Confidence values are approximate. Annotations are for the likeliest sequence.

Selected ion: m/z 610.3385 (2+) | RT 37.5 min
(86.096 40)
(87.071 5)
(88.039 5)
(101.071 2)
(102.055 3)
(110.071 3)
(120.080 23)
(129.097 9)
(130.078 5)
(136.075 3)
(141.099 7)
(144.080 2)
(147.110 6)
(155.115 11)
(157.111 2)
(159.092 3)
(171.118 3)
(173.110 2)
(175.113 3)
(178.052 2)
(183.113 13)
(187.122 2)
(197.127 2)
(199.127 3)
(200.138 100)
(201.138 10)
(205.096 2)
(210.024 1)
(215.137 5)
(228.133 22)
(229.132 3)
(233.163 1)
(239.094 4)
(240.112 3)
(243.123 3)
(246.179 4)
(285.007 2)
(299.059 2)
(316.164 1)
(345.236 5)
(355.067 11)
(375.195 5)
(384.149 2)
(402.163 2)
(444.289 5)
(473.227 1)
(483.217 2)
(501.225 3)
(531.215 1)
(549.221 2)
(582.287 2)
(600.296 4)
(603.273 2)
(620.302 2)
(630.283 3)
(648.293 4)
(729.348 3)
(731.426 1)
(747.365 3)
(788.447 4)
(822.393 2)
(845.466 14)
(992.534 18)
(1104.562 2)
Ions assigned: 102.06 = imm(E), 120.08 = imm(F), 147.11 = y1, 246.18 = y2, 731.43 = y7, 788.45 = y8, 845.47 = y9, 992.53 = y10
Possible sequences:
* RAFGGGTEVVVK [0.65]

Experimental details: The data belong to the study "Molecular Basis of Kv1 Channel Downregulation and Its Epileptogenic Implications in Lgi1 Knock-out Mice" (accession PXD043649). The sample under study is from Mus musculus. Sample conditions: extract: anti-Kv1.2 immunoprecipitate (CHAPS-solubilised). Cleavage enzyme: trypsin. Which instrument? Q Exactive.